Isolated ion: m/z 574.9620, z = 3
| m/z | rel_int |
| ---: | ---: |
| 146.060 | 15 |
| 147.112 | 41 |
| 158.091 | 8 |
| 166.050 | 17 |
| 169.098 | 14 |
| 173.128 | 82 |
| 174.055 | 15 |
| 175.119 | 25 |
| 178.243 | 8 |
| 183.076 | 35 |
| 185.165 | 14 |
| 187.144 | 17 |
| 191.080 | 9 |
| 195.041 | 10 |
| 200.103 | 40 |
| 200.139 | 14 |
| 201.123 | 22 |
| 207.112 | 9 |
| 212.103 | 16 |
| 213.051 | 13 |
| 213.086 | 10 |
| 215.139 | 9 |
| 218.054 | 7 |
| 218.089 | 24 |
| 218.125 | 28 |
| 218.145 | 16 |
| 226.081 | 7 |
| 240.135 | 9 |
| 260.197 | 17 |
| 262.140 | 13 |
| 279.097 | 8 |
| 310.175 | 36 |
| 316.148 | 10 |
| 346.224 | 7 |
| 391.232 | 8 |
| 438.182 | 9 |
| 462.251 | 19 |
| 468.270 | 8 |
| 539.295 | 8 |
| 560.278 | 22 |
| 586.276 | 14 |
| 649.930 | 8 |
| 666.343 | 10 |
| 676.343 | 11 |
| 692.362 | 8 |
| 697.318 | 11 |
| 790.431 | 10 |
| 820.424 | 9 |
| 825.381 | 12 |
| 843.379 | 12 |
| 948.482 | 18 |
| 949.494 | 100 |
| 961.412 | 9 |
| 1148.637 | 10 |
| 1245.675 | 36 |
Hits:
1. AQYDPAKPNYISLDK, 0.99
Modifications: none
Molecular formula: C78H119N19O25
Theoretical neutral mass: 1721.8625 Da
Mass error: +1.0 ppm
Matched intensity: 32%
Cleavages seen: 8 of 14
Protein match: Transcription termination factor 3, mitochondrial (MTERF3, Q96E29)
Position in protein: 375-389
Protein's organism: Homo sapiens
Order not shown by the fragments: A1-Q2, Y3-D4, P8-I11, S12-L13
Peak annotations: 147.112 y1 | 183.076 b2-NH3 | 200.103 b2 | 262.140 y2 | 316.148 internal SLD | 462.251 y4 | 539.295 y9^2+ | 949.494 y8 | 1148.637 y10 | 1245.675 y11

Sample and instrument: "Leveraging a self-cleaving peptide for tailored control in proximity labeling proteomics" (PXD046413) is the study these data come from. Material from Homo sapiens was analysed. Sample details: material: cells; extract: streptavidin pull-down of biotinylated proteins. Proteins were subjected to digestion with trypsin. The measurements were made on Q Exactive HF. Peaks come from MaxQuant's processed lists, in which most multiply charged fragments are given as 1+.